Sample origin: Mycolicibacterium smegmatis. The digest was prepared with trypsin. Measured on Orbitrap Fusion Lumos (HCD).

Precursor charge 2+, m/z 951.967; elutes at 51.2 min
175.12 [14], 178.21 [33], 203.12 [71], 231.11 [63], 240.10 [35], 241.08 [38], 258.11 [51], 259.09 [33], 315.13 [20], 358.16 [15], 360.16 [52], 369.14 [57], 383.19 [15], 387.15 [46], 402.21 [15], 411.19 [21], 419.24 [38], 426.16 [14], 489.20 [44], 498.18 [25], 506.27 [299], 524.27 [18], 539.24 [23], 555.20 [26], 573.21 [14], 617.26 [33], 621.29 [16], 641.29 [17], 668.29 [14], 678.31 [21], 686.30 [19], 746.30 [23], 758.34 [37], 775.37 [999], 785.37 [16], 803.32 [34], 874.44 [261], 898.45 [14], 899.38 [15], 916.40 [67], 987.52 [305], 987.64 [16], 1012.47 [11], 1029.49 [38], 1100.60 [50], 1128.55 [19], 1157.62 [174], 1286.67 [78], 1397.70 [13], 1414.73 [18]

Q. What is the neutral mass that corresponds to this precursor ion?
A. M = (m/z − 1.00728) × 2 = 1901.919 Da.

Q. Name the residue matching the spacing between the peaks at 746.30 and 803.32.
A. Difference 57.02, in line with glycine (G) (residue mass 57.02).

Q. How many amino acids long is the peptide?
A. Length: 17 residues.

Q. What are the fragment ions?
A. 175.12: y1 +R; 419.24: y3 +PF; 506.27: y4 +S; 621.29: y5 +D; 678.31: y6 +G; 775.37: y7 +P; 874.44: y8 +V; 987.52: y9 +L; 1100.60: y10 +I; 1157.62: y11 +G; 1286.67: y12 +E; 1414.73: y13 +Q; 231.11: b2 +MV; 360.16: b3 +E; 489.20: b4 +E; 617.26: b5 +Q; 746.30: b6 +E; 803.32: b7 +G; 916.40: b8 +I; 1029.49: b9 +L; 1128.55: b10 +V; 402.21: y3-NH3; 758.34: y7-NH3; 1397.70: y13-NH3; 899.38: b8-NH3; 1012.47: b9-NH3; 203.12: a2; 240.10: int. EQ-H2O; 241.08: int. EE-H2O; 258.11: int. EQ; 259.09: int. EE; 315.13: int. QEG; 358.16: int. VEE; 369.14: int. EEQ-H2O; 387.15: int. EEQ

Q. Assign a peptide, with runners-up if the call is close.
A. MVEEQEGILVPGDSPFR (0.99)

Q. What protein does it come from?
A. Secreted protein (MSMEG_4210, A0QZZ9), residues 125 to 141 (other genes whose proteins hold it: 1).

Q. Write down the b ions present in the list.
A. b2, b3, b4, b5, b6, b7, b8, b9 and b10.